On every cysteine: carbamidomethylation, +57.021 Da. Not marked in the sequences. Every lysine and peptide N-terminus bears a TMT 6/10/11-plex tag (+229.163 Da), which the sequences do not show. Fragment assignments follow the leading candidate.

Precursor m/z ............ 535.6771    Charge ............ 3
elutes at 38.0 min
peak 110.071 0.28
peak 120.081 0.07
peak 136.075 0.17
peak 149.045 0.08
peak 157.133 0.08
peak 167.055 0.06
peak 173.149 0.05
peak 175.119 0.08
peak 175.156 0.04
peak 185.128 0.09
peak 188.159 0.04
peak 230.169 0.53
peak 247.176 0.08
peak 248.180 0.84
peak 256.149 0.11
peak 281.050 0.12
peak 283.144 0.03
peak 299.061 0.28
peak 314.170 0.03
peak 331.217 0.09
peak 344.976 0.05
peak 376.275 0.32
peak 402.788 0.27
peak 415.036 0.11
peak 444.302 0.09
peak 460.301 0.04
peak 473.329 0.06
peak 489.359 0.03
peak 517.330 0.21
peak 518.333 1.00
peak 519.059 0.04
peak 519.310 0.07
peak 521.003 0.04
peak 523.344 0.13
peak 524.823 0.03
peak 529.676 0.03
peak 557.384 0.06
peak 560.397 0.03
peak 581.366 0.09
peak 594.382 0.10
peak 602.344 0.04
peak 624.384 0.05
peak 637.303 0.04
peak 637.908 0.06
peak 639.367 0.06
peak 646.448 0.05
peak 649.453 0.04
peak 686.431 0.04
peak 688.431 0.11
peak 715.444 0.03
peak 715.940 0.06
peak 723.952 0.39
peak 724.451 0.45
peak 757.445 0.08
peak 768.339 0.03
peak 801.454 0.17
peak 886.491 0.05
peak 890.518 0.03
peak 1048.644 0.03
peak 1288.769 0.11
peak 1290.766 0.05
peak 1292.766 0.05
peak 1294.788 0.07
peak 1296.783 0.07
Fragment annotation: y1 +K at 376.275, y3^2 +AK at 402.788, y4^2 +D at 460.301, y5 +E at 1048.644, y5^2 at 524.823, y6^2 +I at 581.366, y7^2 +I at 637.908, b1 +T at 331.217, b2 +I at 444.302, b3 +I at 557.384, b4 +E at 686.431, b5 +D at 801.454, prec-18^3 at 529.676, tag ion at 230.169
Candidates, best first: {"TIIEDAKK": 0.99}
Modifications: only the fixed ones
Elemental formula: C64[13C]12H132N13[15N]3O20
Calculated mass: 1604.0117 Da
Error: -1.4 ppm
Backbone bonds with an ion: 6 of 7
Organism: Mus musculus
Observed mass: 1604.009 Da

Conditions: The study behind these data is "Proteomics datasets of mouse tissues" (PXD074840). Biological source: Mus musculus. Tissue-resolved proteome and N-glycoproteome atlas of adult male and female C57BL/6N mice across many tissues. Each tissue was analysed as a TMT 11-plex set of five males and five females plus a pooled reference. Experimental condition: strain: C57BL/6N; sex: male and female mixed in TMT set. Proteolysis was carried out with trypsin. Instrument: Orbitrap Exploris 240; fragmentation: HCD.